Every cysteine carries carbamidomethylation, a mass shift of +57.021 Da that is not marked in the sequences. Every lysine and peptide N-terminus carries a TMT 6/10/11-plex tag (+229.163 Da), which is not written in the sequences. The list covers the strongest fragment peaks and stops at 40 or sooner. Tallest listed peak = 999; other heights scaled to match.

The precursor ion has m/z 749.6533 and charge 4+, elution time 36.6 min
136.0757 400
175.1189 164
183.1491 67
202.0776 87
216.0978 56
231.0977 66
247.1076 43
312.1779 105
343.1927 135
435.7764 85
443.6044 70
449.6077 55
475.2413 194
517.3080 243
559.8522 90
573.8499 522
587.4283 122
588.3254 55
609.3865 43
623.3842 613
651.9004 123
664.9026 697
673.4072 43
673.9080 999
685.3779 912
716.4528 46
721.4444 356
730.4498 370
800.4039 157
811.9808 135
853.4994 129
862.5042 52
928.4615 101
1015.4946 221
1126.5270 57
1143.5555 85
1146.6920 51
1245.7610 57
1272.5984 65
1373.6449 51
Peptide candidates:
1. KPGEYLVTLYTEQSQDPIYHR (confidence 99%)
PTMs: only the fixed ones
Theoretical neutral mass: 2994.5857 Da
Error: -0.5 ppm
Share of listed intensity explained: 92%
From protein: PKD domain-containing protein (EU348_11675, A0A411DN53)
Neutral mass: 2994.584 Da
Peak identities:
mz,ion
136.0757,immonium Y
175.1189,y1+
216.0978,int QS
231.0977,int TE
312.1779,y2+
343.1927,y5++
435.7764,b4++
475.2413,y3+
517.3080,b5++
573.8499,b6++
587.4283,b1+
588.3254,y4+
623.3842,b7++
664.9026,b8-H2O++
673.9080,b8++
685.3779,y5+
721.4444,b9-H2O++
730.4498,b9++
800.4039,y6+
811.9808,b10++
853.4994,b11-H2O++
862.5042,b11++
928.4615,y7+
1015.4946,y8+
1126.5270,y9-NH3+
1143.5555,y9+
1146.6920,b6+
1245.7610,b7+
1272.5984,y10+
1373.6449,y11+

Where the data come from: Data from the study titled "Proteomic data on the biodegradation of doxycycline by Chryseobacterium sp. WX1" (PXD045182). Sample source (organism): Chryseobacterium sp. P567. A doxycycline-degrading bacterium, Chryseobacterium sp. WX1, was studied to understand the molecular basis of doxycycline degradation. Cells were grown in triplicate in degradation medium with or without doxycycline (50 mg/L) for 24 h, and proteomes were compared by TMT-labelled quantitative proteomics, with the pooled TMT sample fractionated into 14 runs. Recorded for this sample: strain: WX1; material: cells; time: 24 h; medium: doxycycline degradation medium. Digestion enzyme: trypsin. The fragmentation method was HCD, and the measurements were made on Orbitrap Exploris 480.